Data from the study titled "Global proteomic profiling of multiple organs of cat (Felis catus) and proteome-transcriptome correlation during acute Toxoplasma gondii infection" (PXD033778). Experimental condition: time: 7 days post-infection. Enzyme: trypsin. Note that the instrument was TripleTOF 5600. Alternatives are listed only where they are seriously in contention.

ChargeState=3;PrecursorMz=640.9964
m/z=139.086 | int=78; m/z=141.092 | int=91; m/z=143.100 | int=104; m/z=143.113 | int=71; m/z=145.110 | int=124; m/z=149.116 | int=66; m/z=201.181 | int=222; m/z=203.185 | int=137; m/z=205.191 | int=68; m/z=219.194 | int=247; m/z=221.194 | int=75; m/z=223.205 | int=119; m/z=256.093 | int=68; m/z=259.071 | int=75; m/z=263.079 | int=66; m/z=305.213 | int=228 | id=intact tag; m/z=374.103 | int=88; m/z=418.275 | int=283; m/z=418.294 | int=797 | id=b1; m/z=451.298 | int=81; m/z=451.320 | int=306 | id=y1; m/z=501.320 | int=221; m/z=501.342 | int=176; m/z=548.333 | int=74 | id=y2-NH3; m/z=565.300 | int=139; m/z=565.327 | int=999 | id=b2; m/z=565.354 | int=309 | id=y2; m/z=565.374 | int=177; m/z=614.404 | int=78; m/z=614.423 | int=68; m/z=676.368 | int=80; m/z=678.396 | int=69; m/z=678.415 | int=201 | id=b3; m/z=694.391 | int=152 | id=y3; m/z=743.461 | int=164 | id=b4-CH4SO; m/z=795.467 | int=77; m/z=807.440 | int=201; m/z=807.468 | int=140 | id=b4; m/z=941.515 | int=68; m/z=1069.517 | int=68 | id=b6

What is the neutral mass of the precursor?
From (m/z − 1.00728) × 3 we get 1919.967 Da.

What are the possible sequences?
#1 [iTRAQ8plex]-LM[Oxidation]IEM[Oxidation]DGTENK[iTRAQ8plex]	high

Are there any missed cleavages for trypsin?
There are none.